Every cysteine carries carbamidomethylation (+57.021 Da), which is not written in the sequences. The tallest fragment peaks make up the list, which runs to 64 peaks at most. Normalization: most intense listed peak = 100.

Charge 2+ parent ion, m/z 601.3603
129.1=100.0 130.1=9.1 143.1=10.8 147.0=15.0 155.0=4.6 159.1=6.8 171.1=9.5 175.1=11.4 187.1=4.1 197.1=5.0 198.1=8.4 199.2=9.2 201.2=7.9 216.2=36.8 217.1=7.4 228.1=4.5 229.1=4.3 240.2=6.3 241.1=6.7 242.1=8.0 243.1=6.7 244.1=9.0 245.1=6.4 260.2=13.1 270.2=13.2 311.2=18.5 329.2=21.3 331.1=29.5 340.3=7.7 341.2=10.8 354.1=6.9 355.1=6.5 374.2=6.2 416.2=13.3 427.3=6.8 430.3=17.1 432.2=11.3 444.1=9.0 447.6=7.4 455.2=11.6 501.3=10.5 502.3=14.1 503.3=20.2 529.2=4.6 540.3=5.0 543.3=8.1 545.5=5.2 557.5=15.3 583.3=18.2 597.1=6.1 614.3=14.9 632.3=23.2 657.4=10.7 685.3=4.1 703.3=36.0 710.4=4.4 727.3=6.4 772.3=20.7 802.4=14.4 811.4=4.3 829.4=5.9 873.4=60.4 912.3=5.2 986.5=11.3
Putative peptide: SKLTDNLVALK (confidence 99%)
Chemical formula: C53H96N14O17
Error: -1.4 ppm
Intensity explained: 46%
Order not fixed by the main ion series: S1-K2, T4-D5, L7-V8
What each peak is:
129.1=100.0[y1-H2O] 130.1=9.1[unassigned] 143.1=10.8[unassigned] 147.0=15.0[y1] 155.0=4.6[unassigned] 159.1=6.8[unassigned] 171.1=9.5[unassigned] 175.1=11.4[unassigned] 187.1=4.1[unassigned] 197.1=5.0[unassigned] 198.1=8.4[b2-H2O] 199.2=9.2[b2-NH3] 201.2=7.9[unassigned] 216.2=36.8[b2] 217.1=7.4[unassigned] 228.1=4.5[unassigned] 229.1=4.3[unassigned] 240.2=6.3[unassigned] 241.1=6.7[unassigned] 242.1=8.0[y2-H2O] 243.1=6.7[unassigned] 244.1=9.0[unassigned] 245.1=6.4[unassigned] 260.2=13.1[y2] 270.2=13.2[unassigned] 311.2=18.5[b3-H2O] 329.2=21.3[b3] 331.1=29.5[y3] 340.3=7.7[unassigned] 341.2=10.8[unassigned] 354.1=6.9[unassigned] 355.1=6.5[unassigned] 374.2=6.2[unassigned] 416.2=13.3[unassigned] 427.3=6.8[unassigned] 430.3=17.1[y4 or b4] 432.2=11.3[unassigned] 444.1=9.0[unassigned] 447.6=7.4[unassigned] 455.2=11.6[unassigned] 501.3=10.5[unassigned] 502.3=14.1[unassigned] 503.3=20.2[unassigned] 529.2=4.6[unassigned] 540.3=5.0[unassigned] 543.3=8.1[y5] 545.5=5.2[unassigned] 557.5=15.3[unassigned] 583.3=18.2[unassigned] 597.1=6.1[unassigned] 614.3=14.9[unassigned] 632.3=23.2[unassigned] 657.4=10.7[y6] 685.3=4.1[unassigned] 703.3=36.0[unassigned] 710.4=4.4[unassigned] 727.3=6.4[unassigned] 772.3=20.7[b7 or y7] 802.4=14.4[unassigned] 811.4=4.3[unassigned] 829.4=5.9[unassigned] 873.4=60.4[y8] 912.3=5.2[unassigned] 986.5=11.3[y9]

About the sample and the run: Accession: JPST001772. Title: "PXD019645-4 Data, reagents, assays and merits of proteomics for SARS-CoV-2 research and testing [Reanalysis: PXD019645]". Digest: trypsin. Instrument | Orbitrap Fusion Lumos. The fragment scans are low resolution (about ±0.5 m/z).